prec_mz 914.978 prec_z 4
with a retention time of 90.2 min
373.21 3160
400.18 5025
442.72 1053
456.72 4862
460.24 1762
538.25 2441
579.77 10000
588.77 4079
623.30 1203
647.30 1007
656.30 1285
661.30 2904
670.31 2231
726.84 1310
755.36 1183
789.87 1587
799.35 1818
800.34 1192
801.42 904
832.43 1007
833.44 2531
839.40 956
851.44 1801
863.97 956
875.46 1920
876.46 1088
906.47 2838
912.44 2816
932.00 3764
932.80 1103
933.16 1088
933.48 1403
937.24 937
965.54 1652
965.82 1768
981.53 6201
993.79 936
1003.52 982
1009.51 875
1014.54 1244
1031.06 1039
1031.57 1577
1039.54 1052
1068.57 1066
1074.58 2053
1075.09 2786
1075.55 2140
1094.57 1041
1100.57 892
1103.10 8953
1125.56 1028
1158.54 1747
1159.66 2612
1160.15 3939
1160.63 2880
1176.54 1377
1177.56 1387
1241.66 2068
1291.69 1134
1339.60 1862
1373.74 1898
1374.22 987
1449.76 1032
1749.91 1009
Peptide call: RFDHNEIYTYIGSVVISVNPYRSLPIYSPEK
Chance of being right: 99%
Modified residues: none
Chemical formula: C169H254N42O49
Bond coverage: 17 of 30
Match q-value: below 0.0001
Protein match: Unconventional myosin-Ib (Myo1b, P46735)
Location: 38-68
Protein's organism: Mus musculus
Residues whose order the peaks leave open: R1-N5, S17-N19, P20-L24, P25-I26, P29-K31
Peaks accounted for:
  579.77 b9-H2O 2+
  1103.10 y20 2+
  981.53 y17 2+
  400.18 b6 2+
  456.72 b7 2+
  588.77 b9 2+
  932.00 y16 2+
  373.21 y3
  661.30 b10-H2O 2+
  912.44 b7
  1159.66 y21 2+
  833.44 y7
  538.25 b8 2+
  670.31 b5
  1074.58 y19 2+
  875.46 y15 2+
  1339.60 b10
  799.35 b6
  460.24 y4
  1158.54 b9-H2O
  789.87 b13-H2O 2+
  1031.57 y18 2+ isotope
  1176.54 b9
  726.84 b11 2+
  623.30 y5
  755.36 b12 2+
  1291.69 y23 2+
  1094.57 y20-NH3 2+
  1031.06 y18 2+
  1449.76 y12
  1749.91 y15
  839.40 b14-H2O 2+

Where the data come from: Taxonomy: Mus musculus. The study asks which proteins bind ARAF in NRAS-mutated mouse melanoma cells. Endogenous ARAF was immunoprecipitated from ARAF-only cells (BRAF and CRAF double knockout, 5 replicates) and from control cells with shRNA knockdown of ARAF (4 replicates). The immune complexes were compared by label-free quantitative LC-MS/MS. Sample conditions: strain: NRAS-mutated mouse melanoma cells; material: cultured melanoma cells; medium: HAM F-12 with 10% fetal bovine serum; extract: anti-ARAF immunoprecipitation, on-bead tryptic digest. The protease here was trypsin. The peptide ions were fragmented by HCD; the mass spectrometer was Q Exactive HF-X.